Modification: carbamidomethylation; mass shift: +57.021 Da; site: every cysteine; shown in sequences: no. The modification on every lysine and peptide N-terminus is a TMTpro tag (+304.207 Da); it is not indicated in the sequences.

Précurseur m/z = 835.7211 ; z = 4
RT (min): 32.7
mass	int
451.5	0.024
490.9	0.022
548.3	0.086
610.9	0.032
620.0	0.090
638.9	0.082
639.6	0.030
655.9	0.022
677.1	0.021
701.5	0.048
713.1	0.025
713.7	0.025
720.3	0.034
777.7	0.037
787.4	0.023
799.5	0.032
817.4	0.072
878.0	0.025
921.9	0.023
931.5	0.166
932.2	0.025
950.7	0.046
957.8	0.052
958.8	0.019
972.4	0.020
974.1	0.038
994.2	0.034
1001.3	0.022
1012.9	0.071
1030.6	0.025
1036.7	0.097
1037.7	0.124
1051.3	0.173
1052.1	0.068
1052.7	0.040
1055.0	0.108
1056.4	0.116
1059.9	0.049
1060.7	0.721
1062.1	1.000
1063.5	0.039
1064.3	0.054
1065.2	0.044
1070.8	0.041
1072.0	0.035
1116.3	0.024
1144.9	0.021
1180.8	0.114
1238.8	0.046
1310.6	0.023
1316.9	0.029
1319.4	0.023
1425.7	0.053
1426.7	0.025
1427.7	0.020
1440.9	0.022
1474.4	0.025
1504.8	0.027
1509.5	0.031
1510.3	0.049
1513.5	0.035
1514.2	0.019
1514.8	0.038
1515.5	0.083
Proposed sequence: GEKEEEDKEDEEKPK, 99%
Mods: only the fixed ones
Calculated monoisotopic mass: 3338.8524 Da
Explained intensity: 20%
Bond coverage: 9 of 14
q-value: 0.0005
Protein match: Heat shock protein HSP 90-beta (Hsp90ab1, P11499)
Taxon: Mus musculus
Observed mass: 3338.855 Da
Stretches of unproven order: G1-E4, K8-E9
Fragment ions:
451.5 y1
548.3 y2
620.0 y5++
655.9 b6++
931.5 b13+++
994.2 b9++
1051.3 b10++
1052.7 b4
1116.3 b11++
1144.9 y11++
1180.8 b12++
1238.8 y5
1310.6 b6
1425.7 b7
1426.7 b7 isotope

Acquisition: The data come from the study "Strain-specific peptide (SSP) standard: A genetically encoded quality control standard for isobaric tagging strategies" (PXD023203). The sample is from Mus musculus. The sample: material: liver; mixed channels: liver from 8 mouse strains (129S1/SvImJ, A/J, C57BL/6J, CAST/EiJ, NOD/ShiLtJ, NZO/HlLtJ, PWK/PhJ, WSB/EiJ). For digestion, trypsin was used. Setup: Orbitrap Eclipse, CID. The fragment scans are low resolution (about ±0.5 m/z).